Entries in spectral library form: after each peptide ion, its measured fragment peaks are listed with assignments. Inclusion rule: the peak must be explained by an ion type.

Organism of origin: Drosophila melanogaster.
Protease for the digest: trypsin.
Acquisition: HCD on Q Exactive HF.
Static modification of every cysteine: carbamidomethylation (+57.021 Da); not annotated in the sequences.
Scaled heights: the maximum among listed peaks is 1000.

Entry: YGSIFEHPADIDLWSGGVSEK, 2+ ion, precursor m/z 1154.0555
    mass=159.092;height=53 imm(W)
    mass=235.119;height=51 internal HP
    mass=267.108;height=63 internal EH
    mass=276.156;height=67 y2
    mass=290.112;height=76 b3-H2O
    mass=308.124;height=101 b3
    mass=345.178;height=65 y3-H2O
    mass=363.188;height=374 y3
    mass=403.195;height=51 b4-H2O
    mass=519.279;height=76 y5
    mass=540.281;height=51 a5
    mass=568.282;height=56 b5
    mass=576.300;height=111 y6
    mass=663.330;height=480 y7
    mass=796.888;height=62 y15-H2O++
    mass=805.886;height=117 y15++
    mass=806.385;height=385 a7
    mass=816.371;height=72 b7-H2O
    mass=834.378;height=689 b7
    mass=849.407;height=249 y8
    mass=861.412;height=76 y16-H2O++
    mass=962.494;height=218 y9
    mass=1077.508;height=96 y10
    mass=1117.489;height=200 b10
    mass=1145.035;height=56 parent-H2O++
    mass=1145.545;height=91 parent-NH3++
    mass=1190.604;height=101 y11
    mass=1305.637;height=112 y12
    mass=1345.593;height=244 b12
    mass=1376.652;height=66 y13
    mass=1455.698;height=65 y14-H2O
    mass=1456.697;height=90 y14-NH3
    mass=1458.683;height=112 b13
    mass=1473.716;height=1000 y14
    mass=1610.772;height=112 y15
    mass=1644.773;height=118 b14
Confidence in the match: 99%

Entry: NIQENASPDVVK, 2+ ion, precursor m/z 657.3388
    mass=101.071;height=468 imm(Q)
    mass=102.055;height=157 imm(E)
    mass=129.102;height=437 y1-H2O
    mass=130.087;height=176 y1-NH3
    mass=147.113;height=596 y1
    mass=200.140;height=1000 a2
    mass=228.135;height=240 b2
    mass=246.181;height=114 y2
    mass=534.772;height=149 y10-H2O++
    mass=557.332;height=258 y5
    mass=644.362;height=190 y6
    mass=715.395;height=169 y7
    mass=958.480;height=203 y9
Confidence in the match: 99%